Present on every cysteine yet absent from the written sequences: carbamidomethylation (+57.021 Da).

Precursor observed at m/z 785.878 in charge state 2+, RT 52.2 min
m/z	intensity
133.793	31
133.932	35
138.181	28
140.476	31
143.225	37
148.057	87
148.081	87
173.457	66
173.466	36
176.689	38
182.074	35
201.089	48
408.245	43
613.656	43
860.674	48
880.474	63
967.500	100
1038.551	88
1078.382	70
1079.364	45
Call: AEGSSTASSGSQLAEGK(+4), 90%
Mods: a SILAC label on K17
Chemical formula: C61H99[2H]4N19O29
Share of listed intensity explained: 32%
Bond coverage: 5 of 16
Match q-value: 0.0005
Annotated peaks:
  967.50 y10
  1038.55 y11
  880.47 y9
  201.09 b2
  408.25 y4

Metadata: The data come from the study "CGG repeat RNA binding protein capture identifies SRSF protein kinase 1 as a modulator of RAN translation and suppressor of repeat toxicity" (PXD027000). Taxon: Homo sapiens. Sample details: strain: HEK293T; material: cells; extract: FLAG pull-down of PP7-tagged RNA. The proteins underwent trypsin digestion. Acquisition details: instrument Orbitrap Fusion, fragmentation HCD.